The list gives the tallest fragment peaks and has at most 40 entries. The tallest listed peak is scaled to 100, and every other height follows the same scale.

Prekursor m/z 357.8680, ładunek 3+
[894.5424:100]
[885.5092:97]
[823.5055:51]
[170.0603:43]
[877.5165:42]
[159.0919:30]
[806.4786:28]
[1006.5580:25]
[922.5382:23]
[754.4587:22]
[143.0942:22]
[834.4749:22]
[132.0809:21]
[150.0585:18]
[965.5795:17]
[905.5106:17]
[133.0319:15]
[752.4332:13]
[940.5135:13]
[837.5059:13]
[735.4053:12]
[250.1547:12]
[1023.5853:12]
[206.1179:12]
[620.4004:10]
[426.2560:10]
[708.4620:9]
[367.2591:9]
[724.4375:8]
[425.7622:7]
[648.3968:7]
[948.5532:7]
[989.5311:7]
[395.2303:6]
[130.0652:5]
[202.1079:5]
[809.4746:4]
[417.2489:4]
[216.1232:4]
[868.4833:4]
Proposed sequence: WPRVRGVAM
Chance of being right: 99%
Could also be: none found
Elemental formula: C48H78N16O10S | Mass error: +1.3 ppm | Explained intensity: 46% | Bonds covered: 4 of 8 | From protein: Large ribosomal subunit protein uL2 (RPL8, P62917) | Species: Homo sapiens | Precursor neutral mass: 1070.582 Da | Order not shown by the fragments: P2-G6
Interpreted peaks: y1 at 150.0585, y8 at 885.5092, b6 at 752.4332, b7²⁺ at 426.2560, b8 at 922.5382, y8-NH3 at 868.4833, b6-NH3 at 735.4053, b7-NH3 at 834.4749, b7-H2O²⁺ at 417.2489, b8-NH3 at 905.5106, a6 at 724.4375, a8 at 894.5424, imm(W) at 159.0919

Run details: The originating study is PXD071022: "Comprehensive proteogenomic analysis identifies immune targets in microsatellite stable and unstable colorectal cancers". The sample is from Homo sapiens. Experimental condition: material: primary tumor tissue (colon); clinical group: colorectal adenocarcinoma; extract: HLA class I peptides (W6/32 immunoprecipitation). A protease was not used on the sample before the peptides were measured. Spectra from Orbitrap Ascend.